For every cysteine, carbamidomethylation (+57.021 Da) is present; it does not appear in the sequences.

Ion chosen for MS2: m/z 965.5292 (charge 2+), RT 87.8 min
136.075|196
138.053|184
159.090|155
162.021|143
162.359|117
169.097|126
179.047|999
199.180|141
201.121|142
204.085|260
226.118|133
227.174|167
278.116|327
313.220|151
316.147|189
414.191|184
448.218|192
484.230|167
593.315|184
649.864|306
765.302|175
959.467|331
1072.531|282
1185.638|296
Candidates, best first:
1. LSDVSSGELALIILALGVC (0.90)
Formula: C85H148N20O28S; Theoretical neutral mass: 1929.0493 Da; Explained intensity: 58%; Cleavages seen: 8 of 18; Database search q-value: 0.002; Observed mass: 1929.044 Da
Assignments: 179.047 y1; 199.180 int. LI-CO; 201.121 b2; 227.174 int. LI; 278.116 y2; 316.147 b3; 448.218 y4; 484.230 b5-H2O; 959.467 b10; 1072.531 b11; 1185.638 b12

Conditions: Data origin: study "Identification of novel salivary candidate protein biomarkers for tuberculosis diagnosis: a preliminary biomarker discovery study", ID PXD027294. Species of origin: Homo sapiens. The protein sample was treated with trypsin for digestion. Fragmentation by HCD; spectra measured on Q Exactive.